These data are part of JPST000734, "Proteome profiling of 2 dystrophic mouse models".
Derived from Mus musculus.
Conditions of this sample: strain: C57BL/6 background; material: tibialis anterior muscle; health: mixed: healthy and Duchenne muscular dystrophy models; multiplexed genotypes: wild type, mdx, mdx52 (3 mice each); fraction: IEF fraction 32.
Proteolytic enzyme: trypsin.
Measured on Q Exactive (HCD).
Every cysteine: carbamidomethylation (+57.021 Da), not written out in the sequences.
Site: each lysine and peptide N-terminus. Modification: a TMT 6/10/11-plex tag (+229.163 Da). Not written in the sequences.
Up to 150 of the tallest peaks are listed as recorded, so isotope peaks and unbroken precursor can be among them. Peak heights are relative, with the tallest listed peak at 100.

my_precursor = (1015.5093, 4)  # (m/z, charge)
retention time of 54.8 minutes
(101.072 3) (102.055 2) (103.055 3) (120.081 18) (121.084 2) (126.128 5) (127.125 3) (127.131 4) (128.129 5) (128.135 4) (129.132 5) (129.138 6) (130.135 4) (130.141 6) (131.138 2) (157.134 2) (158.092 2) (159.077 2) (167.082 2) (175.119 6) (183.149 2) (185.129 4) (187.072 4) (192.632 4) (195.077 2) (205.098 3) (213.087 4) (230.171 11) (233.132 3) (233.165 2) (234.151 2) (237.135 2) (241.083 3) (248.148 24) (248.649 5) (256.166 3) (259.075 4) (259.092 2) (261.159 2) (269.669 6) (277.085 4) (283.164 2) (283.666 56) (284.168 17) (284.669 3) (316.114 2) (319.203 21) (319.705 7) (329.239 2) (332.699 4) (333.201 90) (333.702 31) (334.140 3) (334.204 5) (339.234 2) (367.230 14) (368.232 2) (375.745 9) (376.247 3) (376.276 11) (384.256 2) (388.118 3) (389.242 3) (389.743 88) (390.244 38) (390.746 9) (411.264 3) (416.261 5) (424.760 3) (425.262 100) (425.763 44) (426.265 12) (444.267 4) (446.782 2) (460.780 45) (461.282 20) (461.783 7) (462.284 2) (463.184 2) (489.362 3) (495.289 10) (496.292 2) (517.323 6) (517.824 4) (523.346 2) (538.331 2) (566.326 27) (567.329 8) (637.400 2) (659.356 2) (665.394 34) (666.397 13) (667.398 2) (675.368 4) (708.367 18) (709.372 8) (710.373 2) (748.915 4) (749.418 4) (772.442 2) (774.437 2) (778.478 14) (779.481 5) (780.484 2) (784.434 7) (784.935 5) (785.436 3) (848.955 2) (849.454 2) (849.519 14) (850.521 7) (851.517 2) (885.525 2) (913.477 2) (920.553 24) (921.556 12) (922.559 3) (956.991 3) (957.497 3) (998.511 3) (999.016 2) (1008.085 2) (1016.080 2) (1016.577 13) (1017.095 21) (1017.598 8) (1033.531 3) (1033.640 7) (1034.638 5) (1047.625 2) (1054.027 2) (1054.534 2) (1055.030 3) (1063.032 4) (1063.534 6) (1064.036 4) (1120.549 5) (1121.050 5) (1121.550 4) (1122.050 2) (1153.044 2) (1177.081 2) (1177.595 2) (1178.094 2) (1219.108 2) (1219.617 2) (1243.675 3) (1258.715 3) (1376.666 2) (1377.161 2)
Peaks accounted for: 101.072 (Imm-Q) | 102.055 (Imm-E) | 120.081 (Imm-F) | 121.084 (Imm-F M+1) | 126.128 (tag reporter) | 127.125 (tag reporter) | 127.131 (tag reporter) | 128.129 (tag reporter) | 128.135 (tag reporter) | 129.132 (tag reporter) | 129.138 (tag reporter) | 130.135 (tag reporter) | 130.141 (tag reporter) | 131.138 (tag reporter) | 157.134 (LA-CO internal) | 158.092 (y1-NH3) | 159.077 (GE-CO internal) | 175.119 (y1) | 185.129 (LA internal) | 187.072 (GE internal) | 205.098 (FG internal) | 230.171 (whole tag) | 233.165 (LF-CO internal) | 241.083 (EE-H2O internal) | 248.148 (b2++) | 248.649 (b2++ M+1) | 256.166 (LAA internal) | 259.075 (EM[Oxidation]-H2O internal) | 259.092 (EE internal) | 261.159 (LF internal) | 277.085 (EM[Oxidation] internal) | 283.666 (b3++) | 284.168 (b3++ M+1) | 284.669 (b3++ M+2) | 316.114 (GEE internal) | 333.201 (b4++) | 333.702 (b4++ M+1) | 334.140 (FGE internal) | 334.204 (b4++ M+2) | 339.234 (a1) | 367.230 (b1) | 368.232 (b1 M+1) | 389.743 (b5++) | 390.244 (b5++ M+1) | 390.746 (b5++ M+2) | 416.261 (y3) | 425.262 (b6++) | 425.763 (b6++ M+1) | 426.265 (b6++ M+2) | 460.780 (b7++) | 461.282 (b7++ M+1) | 461.783 (b7++ M+2) | 462.284 (b7++ M+3) | 463.184 (FGEE internal) | 495.289 (b2) | 496.292 (b2 M+1) | 517.323 (b8++) | 517.824 (b8++ M+1) | 538.331 (a3) | 566.326 (b3) | 567.329 (b3 M+1) | 637.400 (a4) | 665.394 (b4) | 666.397 (b4 M+1) | 667.398 (b4 M+2) | 708.367 (y5) | 709.372 (y5 M+1) | 710.373 (y5 M+2) | 748.915 (y12++) | 749.418 (y12++ M+1) | 778.478 (b5) | 779.481 (b5 M+1) | 780.484 (b5 M+2) | 784.434 (y13++) | 784.935 (y13++ M+1) | 785.436 (y13++ M+2) | 848.955 (y14++) | 849.454 (y14++ M+1) | 849.519 (b6) | 850.521 (b6 M+1) | 851.517 (b6 M+2) | 913.477 (y15++) | 920.553 (b7) | 921.556 (b7 M+1) | 922.559 (b7 M+2) | 956.991 (y16++) | 957.497 (y16++ M+1) | 1033.531 (y8) | 1033.640 (b8) | 1034.638 (b8 M+1) | 1243.675 (y10)
Suggested sequence: HQAVLAALFGEEM[Oxidation]IDEM[Oxidation]SEEAPRPLPLDYEQIR
How sure: confident
PTMs: oxidation on M13 and oxidation on M17
Molecular formula: C175[13C]4H281N44[15N]O58S2
Calculated mass: 4057.9968 Da
Share of listed intensity explained: 82%
Bond coverage: 18 of 32
From protein: Multimerin-2 (Mmrn2, A6H6E2)
Species: Mus musculus
Observed mass: 4058.008 Da